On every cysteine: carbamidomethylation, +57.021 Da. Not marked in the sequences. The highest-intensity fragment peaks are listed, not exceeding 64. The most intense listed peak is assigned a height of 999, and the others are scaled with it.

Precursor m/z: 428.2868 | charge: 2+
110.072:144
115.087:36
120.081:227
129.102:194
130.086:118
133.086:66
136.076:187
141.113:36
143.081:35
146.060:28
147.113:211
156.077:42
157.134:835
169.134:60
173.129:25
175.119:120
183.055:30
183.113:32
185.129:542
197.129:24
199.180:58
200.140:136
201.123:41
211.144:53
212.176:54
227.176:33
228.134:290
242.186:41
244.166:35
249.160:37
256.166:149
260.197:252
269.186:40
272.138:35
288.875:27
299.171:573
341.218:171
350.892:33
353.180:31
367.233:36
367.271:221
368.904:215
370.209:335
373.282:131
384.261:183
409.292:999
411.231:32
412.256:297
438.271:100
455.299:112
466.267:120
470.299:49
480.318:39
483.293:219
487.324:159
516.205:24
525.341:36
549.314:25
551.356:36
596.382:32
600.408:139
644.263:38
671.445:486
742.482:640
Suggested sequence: ALALNLLK
Reliability: possible, 50%
Other candidates: IAALNILK, possible, 40%
Observed mass: 854.559 Da
Peaks accounted for, taking the likeliest candidate: y1-H2O = 129.102 | y1-NH3 = 130.086 | y1 = 147.113 | a2 = 157.134 | b2 = 185.129 | y2-H2O = 242.186 | y4²⁺ = 244.166 | b3 = 256.166 | y2 = 260.197 | ALN internal = 299.171 | LNL internal = 341.218 | y3 = 373.282 | LALN internal = 412.256 | a5 = 455.299 | b5-NH3 = 466.267 | y4-NH3 = 470.299 | b5 = 483.293 | y4 = 487.324 | b6 = 596.382 | y5 = 600.408 | y6 = 671.445

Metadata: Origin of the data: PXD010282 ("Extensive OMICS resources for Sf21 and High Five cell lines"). The study covers Spodoptera frugiperda and Trichoplusia ni. Sample details: strain: Sf21; material: cells; extract: tryptic peptides, high pH reversed-phase prefractionated; method: MaxQuant Andromeda peak list, HCD FTMS. The proteins underwent trypsin digestion. Charge deconvolution was applied to those fragments whose charge was readable.